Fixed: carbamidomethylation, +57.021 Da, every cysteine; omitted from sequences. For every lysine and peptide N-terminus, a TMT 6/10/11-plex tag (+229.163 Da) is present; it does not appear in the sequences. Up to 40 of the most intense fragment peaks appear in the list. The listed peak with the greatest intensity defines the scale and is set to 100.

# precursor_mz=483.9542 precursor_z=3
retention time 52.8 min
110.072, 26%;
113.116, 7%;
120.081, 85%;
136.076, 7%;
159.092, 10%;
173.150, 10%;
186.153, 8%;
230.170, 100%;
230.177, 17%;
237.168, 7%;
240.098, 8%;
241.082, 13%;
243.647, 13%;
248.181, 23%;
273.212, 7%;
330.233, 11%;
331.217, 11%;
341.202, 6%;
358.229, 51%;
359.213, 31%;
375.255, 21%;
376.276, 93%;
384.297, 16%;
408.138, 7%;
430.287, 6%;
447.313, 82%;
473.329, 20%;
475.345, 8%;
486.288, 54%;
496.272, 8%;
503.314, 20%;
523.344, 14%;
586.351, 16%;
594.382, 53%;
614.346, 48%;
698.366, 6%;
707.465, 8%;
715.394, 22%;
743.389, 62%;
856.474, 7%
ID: QQQELFAK
Conf.: 0.99
Close rivals: none
Modified residues: only the fixed ones | Molecular formula: C60[13C]8H110N14[15N]2O18 | Explained intensity: 68% | Bond coverage: 7 of 7 | Neutral mass: 1448.841 Da
Annotation: F immonium at 120.08, tag ion at 230.17, a1 at 330.23, b1 at 358.23, y1 at 376.28, y2-NH3 at 430.29, y2 at 447.31, b2 at 486.29, a3 at 586.35, y3 at 594.38, b3 at 614.35, y4 at 707.47, a4 at 715.39, b4 at 743.39, b5 at 856.47

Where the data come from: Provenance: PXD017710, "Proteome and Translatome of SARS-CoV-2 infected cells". The sample analysed here came from Homo sapiens. Conditions of this sample: run type: fraction series; material: cells; fraction: 4. The digest was prepared with trypsin. MS2 spectra: HCD, acquired on Q Exactive HF.